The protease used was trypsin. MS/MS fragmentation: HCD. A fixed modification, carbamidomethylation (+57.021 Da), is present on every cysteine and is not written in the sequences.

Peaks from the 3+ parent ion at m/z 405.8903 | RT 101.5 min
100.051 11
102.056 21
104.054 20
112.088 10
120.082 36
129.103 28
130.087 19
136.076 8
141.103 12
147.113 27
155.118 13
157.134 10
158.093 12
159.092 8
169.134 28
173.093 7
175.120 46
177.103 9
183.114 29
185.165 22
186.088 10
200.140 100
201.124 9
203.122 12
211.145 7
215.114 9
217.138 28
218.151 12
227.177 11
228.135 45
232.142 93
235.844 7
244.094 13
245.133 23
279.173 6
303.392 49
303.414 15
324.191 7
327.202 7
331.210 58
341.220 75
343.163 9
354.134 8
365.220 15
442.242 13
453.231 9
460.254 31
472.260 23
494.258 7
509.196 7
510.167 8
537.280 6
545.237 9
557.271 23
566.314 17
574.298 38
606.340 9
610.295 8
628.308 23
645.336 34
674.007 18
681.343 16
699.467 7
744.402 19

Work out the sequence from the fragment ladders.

The precursor is at m/z 405.8903, its charge is 3+, and its neutral mass is 1214.649 Da.

The y series is read from the C-terminus and starts from water plus a proton (19.018):
y1 175.120: +156.102 = R
y2 232.142: +57.022 = G
y3 331.210: +99.068 = V
y4 460.254: +129.044 = E
y5 574.298: +114.044 = N
y6 645.336: +71.038 = A
y7 744.402: +99.066 = V
Taking the last y ion from MH+ leaves 471.25 = residues left unassigned

The b series goes from the N-terminus, and its starting value is a proton (1.007):
b2 228.135: +227.128 = a gap (could be A + R, or L/I + N, or Q + V, in either order)
b3 341.220: +113.085 = L/I
b4 472.260: +131.040 = M

What the steps support is [227.128]LMVANEVGR; they leave the rest open. L = Leu or Ile.

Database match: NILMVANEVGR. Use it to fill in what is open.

The gap of 227.128 is NI, calculated 227.127.
Whole peptide: calculated 1214.644 Da, measured 1214.649.

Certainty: 0.99
Explained peaks: 102.06: Imm-E; 104.05: Imm-M; 112.09: Imm-R-NH3; 158.09: y1-NH3; 175.12: y1; 186.09: internal AN; 200.14: a2; 215.11: y2-NH3; 217.14: internal LM-CO; 227.18: internal IL; 228.14: b2; 232.14: y2; 244.09: internal NE; 245.13: internal LM; 324.19: b3-NH3; 331.21: y3; 341.22: b3; 343.16: internal NEV; 442.24: y4-H2O; 460.25: y4; 472.26: b4; 557.27: y5-NH3; 574.30: y5; 628.31: y6-NH3; 645.34: y6; 744.40: y7